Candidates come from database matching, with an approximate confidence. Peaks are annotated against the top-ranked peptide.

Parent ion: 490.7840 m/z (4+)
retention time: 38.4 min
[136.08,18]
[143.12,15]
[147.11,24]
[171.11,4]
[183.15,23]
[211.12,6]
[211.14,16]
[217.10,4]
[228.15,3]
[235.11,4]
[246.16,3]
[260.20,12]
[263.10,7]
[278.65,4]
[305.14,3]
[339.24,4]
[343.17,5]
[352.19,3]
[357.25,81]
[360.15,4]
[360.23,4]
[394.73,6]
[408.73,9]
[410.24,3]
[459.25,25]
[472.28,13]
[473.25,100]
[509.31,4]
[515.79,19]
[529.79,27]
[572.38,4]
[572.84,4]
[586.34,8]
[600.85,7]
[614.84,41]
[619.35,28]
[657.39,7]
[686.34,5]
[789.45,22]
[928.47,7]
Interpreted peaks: y1 (147.11), y2 (260.20), y3 (357.25), y4 (472.28), y5 (619.35), y7 (789.45), y10 2+ (572.84), b2 (228.15), b3 (343.17), b5 2+ (278.65), b6 2+ (352.19), b7 2+ (408.73), b8 2+ (473.25), b9 2+ (529.79), b10 2+ (586.34), b11 2+ (614.84), y3-H2O (339.24), b2-NH3 (211.12), b6-NH3 (686.34), b8-NH3 (928.47), int(LG-CO) (143.12), int(LG) (171.11), int(PL-CO) (183.15), int(PL) (211.14), int(FD-CO) (235.11), int(FD) (263.10), int(FDP) (360.15)
Potential peptides: {"ARDGRFLEILGIFDPLK": "99%"}
PTMs: none
Monoisotopic mass: 1959.0942 Da
Intensity explained: 82%
Bonds covered: 14 of 16
Species: Nitrospira moscoviensis

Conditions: Taxon: Nitrospira moscoviensis. Sample details: strain: M-1; genome: NZ_CP011801.1; material: cells; medium: NOB mineral salts medium with nitrite; setting: membrane bioreactor, steady state; extract: membrane protein fraction (DDM solubilised). The digest was prepared with trypsin. MS/MS acquired on Q Exactive.